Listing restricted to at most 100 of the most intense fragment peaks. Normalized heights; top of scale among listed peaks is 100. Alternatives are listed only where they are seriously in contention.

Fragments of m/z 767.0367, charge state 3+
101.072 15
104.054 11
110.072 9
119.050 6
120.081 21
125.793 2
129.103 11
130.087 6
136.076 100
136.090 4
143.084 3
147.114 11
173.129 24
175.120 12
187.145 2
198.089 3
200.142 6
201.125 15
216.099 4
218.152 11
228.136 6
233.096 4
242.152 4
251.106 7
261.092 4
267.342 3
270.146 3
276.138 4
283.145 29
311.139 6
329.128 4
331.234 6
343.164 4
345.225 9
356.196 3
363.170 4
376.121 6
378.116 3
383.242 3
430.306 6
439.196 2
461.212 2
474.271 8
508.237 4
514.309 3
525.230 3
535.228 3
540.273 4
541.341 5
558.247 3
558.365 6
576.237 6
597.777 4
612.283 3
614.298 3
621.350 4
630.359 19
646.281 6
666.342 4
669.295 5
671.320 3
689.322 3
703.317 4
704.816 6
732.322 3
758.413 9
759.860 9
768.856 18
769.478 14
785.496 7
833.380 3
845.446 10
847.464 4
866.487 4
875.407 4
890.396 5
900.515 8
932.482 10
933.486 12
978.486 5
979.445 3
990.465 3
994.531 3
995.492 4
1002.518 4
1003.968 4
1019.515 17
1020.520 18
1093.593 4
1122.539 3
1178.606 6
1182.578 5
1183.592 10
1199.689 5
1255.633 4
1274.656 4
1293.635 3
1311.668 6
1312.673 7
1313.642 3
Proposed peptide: SLMEDIGGSVGAYSSSQGVEGIR (0.99)
Modified residues: none | Theoretical neutral mass: 2298.0798 Da | Mass error: +3.7 ppm | Matched intensity: 44% | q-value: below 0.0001 | Taxon: Saccharomyces cerevisiae
What each peak is: Y immonium 136.076 | a2 173.129 | y6 630.359 | y10 M+1 1020.520 | y10 1019.515 | Q immonium 101.072 | b2 201.125 | y1 175.120 | y9 M+1 933.486 | M immonium 104.054 | y8 845.446 | y9 932.482 | y7 758.413 | y3 345.225 | y4 474.271 | MED internal 376.121 | IGG internal 228.136 | b5 576.237 | y11 1182.578 | b9 890.396 | y2-NH3²⁺ 136.090 | DIGG internal 343.164 | b6 689.322 | b4 461.212

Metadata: The biological source of the sample is Saccharomyces cerevisiae. Conditions of this sample: material: mitochondria; genotype: fmp40 deletion; method: Orbitrap Exploris 480, DDA positive mode. The peptides result from digestion with trypsin. Spectra were acquired by HCD fragmentation.